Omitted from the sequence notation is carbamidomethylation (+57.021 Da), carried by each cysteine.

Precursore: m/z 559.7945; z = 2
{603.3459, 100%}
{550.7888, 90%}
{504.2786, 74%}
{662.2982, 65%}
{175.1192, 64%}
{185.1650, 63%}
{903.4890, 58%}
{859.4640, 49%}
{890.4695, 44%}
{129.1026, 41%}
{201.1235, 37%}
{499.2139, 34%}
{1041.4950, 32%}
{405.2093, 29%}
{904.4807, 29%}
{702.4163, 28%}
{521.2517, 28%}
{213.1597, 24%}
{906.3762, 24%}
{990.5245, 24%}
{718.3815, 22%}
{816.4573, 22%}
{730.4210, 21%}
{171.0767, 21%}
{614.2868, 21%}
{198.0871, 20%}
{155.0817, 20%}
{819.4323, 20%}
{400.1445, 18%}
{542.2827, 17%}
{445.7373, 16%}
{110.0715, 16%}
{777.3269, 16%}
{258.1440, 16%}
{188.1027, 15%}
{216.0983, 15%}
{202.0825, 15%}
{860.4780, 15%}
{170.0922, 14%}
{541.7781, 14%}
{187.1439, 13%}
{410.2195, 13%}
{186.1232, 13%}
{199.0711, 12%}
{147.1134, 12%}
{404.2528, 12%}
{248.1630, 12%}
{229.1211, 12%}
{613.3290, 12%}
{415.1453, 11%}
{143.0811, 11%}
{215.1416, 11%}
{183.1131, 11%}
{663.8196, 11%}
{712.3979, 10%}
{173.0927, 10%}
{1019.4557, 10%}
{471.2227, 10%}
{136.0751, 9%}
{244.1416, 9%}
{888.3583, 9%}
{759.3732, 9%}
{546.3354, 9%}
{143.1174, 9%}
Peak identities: y1 = 175.1192, y3 = 405.2093, y4 = 504.2786, y5 = 603.3459, y6 = 702.4163, y7 = 816.4573, y8 = 903.4890, y9 = 990.5245, b2 = 216.0983, b2-18 = 198.0871, b2-17 = 199.0711, b4-17 = 400.1445, b5-17 = 499.2139, a2 = 188.1027, prec-18^2 = 550.7888
Likeliest peptide: QSSNVVVTER 0.99
PTMs: none | Error: +1.5 ppm | Intensity explained: 39% | Bonds covered: 8 of 9 | Protein match: Desmoglein-1 (DSG1, Q03763) | Observed mass: 1117.574 Da | Residues whose order the peaks leave open: T8-E9
Probably co-isolated: VLEDPSDDTK [z=2] - y1 = 147.1134, b2 = 213.1597, y2 = 248.1630, y6 = 662.2982, y7 = 777.3269, y8 = 906.3762, y9 = 1019.4557

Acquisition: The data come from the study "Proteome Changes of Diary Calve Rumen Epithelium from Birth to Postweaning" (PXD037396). Organism(s): Bos taurus. Sample details: strain: Holstein; material: rumen epithelium. The proteins underwent trypsin digestion. Tandem mass spectra were obtained on Q Exactive HF by means of HCD fragmentation.